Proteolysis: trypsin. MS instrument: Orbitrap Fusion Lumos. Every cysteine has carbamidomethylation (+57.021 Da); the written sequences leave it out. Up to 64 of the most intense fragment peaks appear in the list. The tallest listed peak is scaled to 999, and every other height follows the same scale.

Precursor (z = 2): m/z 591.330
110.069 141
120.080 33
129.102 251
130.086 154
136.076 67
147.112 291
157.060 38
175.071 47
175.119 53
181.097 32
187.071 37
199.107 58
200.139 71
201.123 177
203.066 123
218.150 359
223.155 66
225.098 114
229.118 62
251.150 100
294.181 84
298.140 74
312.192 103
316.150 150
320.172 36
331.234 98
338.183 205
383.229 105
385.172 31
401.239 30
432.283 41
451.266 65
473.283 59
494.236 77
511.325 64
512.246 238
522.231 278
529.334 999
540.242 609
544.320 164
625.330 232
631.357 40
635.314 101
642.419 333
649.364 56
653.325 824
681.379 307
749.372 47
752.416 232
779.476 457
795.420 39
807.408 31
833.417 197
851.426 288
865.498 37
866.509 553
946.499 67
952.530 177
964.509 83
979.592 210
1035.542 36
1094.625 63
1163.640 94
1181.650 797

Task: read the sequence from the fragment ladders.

Precursor m/z 591.330 at 2+ works out to 1180.645 Da neutral mass.

y series from the C-terminal end, starting value H2O + H+ (19.018):
y1 147.112: +128.094 = K
y2 218.150: +71.038 = A
y3 331.234: +113.084 = L/I
y4 432.283: +101.049 = T
y5 529.334: +97.051 = P
y6 642.419: +113.085 = L/I
y7 779.476: +137.057 = H
y8 866.509: +87.033 = S
y9 979.592: +113.083 = L/I
y10 1094.625: +115.033 = D
Last y ion to whole peptide (MH+): 87.03 = S

The b ladder begins at 1.007 (a proton) and is read from the N-terminus:
b2 203.066: +202.059 = a gap that could be A + M, or D + S
b3 316.150: +113.084 = L/I
b5 540.242: +224.092 = a gap that could be H + S
b6 653.325: +113.083 = L/I
b8 851.426: +198.101 = a gap that could be P + T
b9 964.509: +113.083 = L/I
b10 1035.542: +71.033 = A
Delta (MH+ - H2O - last b): 128.10 = K

Peptide: SDLSHIPTIAK | calculated mass: 1180.645 Da. Note that the steps do not separate L from I.

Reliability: almost certain
Annotation: 529.334: y5, 653.325: b6, 1181.650: prec, 540.242: b5, 866.509: y8, 779.476: y7, 218.150: y2, 642.419: y6, 147.112: y1, 851.426: b8, 522.231: b5-H2O, 129.102: y1-H2O, 512.246: a5, 625.330: a6, 979.592: y9, 338.183: int LSH, 833.417: b8-H2O, 201.123: y2-NH3, 130.086: y1-NH3, 316.150: b3, 203.066: b2, 225.098: int SH, 383.229: int PTIA, 312.192: int IPT, 635.314: b6-H2O, 251.150: int HI, 331.234: y3, 294.181: int IPT-H2O, 964.509: b9, 298.140: b3-H2O, 200.139: y2-H2O, 946.499: b9-H2O, 223.155: int HI-CO, 451.266: int LSHI, 511.325: y5-H2O, 1094.625: y10, 229.118: int DL, 199.107: int PT, 175.071: a2, 432.283: y4, 1035.542: b10, 320.172: int LSH-H2O, 181.097: int PT-H2O, 385.172: b4-H2O